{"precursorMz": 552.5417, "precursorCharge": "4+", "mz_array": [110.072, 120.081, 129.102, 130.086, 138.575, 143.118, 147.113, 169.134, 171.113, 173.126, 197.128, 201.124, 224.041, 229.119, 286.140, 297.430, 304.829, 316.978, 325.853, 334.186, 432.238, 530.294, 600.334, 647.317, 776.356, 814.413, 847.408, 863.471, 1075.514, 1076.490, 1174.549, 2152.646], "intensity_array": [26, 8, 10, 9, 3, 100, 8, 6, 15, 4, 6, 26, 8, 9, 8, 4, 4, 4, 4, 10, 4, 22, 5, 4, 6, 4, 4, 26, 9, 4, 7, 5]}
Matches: {"GIDIEFRVEDAVPVHPNTAK": "probable, 90%"}
Modified residues: none
Molecular formula: C98H155N27O31
Theoretical neutral mass: 2206.1382 Da
Matched intensity: 80%
Bonds covered: 5 of 19
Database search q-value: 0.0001
Source protein: Probable L-serine dehydratase, beta chain (sdaAB, O34635)
Precursor neutral mass: 2206.138 Da
Order taken from the database: G1-I2, I4-V12, P13-H15, P16-A19
Fragment matches:
a2	143.118
y8	863.471
y2-NH3	201.124
Imm-H	110.072
y5	530.294
b2	171.113
y1-H2O	129.102
PVH internal	334.186
y1-NH3	130.086
ID internal	229.119
Imm-F	120.081
b3	286.140
y1	147.113
VP-CO internal	169.134
VP internal	197.128
y8 2+	432.238
b7-NH3	814.413

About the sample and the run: Species of origin: Bacillus subtilis subsp. subtilis str. 168. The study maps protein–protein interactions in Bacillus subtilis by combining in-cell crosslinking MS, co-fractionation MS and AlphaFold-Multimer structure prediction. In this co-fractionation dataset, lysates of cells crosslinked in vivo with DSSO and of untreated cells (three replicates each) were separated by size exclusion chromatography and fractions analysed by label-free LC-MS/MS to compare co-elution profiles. Sample details: strain: 168. The digestion used trypsin. The instrument used was Q Exactive.